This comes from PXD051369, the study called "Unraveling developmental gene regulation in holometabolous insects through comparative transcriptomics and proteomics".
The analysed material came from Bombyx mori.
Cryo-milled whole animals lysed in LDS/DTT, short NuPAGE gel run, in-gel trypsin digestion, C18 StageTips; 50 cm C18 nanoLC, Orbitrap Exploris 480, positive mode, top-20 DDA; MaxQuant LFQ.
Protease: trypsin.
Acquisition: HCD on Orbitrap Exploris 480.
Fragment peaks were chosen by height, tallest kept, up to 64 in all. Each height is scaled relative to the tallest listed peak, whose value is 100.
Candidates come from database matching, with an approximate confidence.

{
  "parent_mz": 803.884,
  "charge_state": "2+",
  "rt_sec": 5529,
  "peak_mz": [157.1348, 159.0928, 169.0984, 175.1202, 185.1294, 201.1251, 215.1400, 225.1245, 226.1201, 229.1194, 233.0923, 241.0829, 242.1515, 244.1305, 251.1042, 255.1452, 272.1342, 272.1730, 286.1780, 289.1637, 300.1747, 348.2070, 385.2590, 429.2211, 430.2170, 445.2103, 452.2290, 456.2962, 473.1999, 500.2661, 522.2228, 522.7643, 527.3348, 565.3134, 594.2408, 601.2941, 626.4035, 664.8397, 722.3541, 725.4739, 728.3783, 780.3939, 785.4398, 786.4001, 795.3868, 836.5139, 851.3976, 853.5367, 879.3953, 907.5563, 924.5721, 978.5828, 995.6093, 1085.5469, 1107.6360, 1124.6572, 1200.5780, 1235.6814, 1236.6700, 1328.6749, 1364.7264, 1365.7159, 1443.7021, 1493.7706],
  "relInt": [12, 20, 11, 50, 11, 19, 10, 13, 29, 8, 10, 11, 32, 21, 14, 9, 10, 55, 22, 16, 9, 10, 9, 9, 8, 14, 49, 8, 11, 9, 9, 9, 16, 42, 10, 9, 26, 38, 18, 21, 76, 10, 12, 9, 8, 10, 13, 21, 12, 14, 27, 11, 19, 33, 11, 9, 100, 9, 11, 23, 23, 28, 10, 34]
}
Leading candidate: YDKDN[Ammonia-loss]LFYIYNR, probability 70%
Explained peaks: [(175.1202, "y1"), (251.1042, "a2"), (272.1342, "y2-NH3"), (289.1637, "y2"), (452.2290, "y3"), (522.2228, "b4"), (565.3134, "y4"), (664.8397, "y10^2"), (722.3541, "y11^2"), (728.3783, "y5"), (851.3976, "a7"), (879.3953, "b7"), (1085.5469, "y8"), (1200.5780, "y9"), (1328.6749, "y10"), (1443.7021, "y11")]